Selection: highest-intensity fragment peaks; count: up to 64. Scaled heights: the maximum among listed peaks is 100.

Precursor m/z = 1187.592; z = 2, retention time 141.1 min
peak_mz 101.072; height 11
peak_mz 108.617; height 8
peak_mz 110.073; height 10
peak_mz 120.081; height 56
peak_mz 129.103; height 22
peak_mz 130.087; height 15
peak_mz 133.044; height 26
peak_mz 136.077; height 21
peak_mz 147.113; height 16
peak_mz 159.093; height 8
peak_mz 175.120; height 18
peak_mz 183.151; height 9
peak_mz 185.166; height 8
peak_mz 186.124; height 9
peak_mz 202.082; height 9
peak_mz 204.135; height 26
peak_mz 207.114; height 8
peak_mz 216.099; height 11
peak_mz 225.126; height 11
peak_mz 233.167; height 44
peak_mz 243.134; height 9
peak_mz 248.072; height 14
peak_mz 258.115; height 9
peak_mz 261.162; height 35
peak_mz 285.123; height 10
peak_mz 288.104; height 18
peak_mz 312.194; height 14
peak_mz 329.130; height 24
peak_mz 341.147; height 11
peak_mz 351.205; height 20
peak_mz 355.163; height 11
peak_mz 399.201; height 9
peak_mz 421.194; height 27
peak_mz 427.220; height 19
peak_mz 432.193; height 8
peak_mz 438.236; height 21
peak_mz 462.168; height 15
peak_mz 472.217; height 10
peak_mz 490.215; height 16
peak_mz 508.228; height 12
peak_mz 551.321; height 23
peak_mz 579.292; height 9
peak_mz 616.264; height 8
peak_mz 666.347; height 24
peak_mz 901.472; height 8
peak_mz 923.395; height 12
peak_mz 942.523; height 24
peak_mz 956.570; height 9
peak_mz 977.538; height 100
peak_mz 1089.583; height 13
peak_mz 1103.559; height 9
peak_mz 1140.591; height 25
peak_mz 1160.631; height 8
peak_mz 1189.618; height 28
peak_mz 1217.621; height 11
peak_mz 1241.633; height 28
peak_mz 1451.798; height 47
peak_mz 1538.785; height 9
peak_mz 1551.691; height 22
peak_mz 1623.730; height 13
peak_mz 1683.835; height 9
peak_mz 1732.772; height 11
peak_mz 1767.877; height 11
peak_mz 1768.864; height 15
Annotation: immonium F (120.081); y1-H2O (129.103); y1-NH3 (130.087); immonium C(cam) (133.044); immonium Y (136.077); y1 (147.113); y2-H2O (186.124); NS internal (202.082); y2 (204.135); a2 (233.167); C(cam)S internal (248.072); b2 (261.162); PIT internal (312.194); y3 (351.205); b3 (421.194); PTLD internal (427.220); y4 (438.236); C(cam)SVD internal (462.168); b4-H2O (490.215); b4 (508.228); y5 (551.321); y6 (666.347); b8 (923.395); y9 (977.538); y10 (1140.591); y11 (1241.633); y13 (1451.798); y14 (1538.785); y16 (1767.877)
Suggested sequence: FIC(cam)SVDNSPITYPTLDLSFGK - secure
Molecular formula: C108H164N24O34S
Monoisotopic mass: 2373.1562 Da
Intensity explained: 63%
Backbone bonds with an ion: 15 of 20
Order not fixed by the main ion series: F1-I2, D6-N7, P9-I10, P13-L15

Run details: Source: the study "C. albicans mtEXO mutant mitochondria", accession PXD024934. In terms of species, the sample is from Candida albicans. Conditions of this sample: material: isolated mitochondria; extract: FASP trypsin digest. The digest was prepared with trypsin. The fragmentation method was HCD, and the measurements were made on LTQ Orbitrap Elite.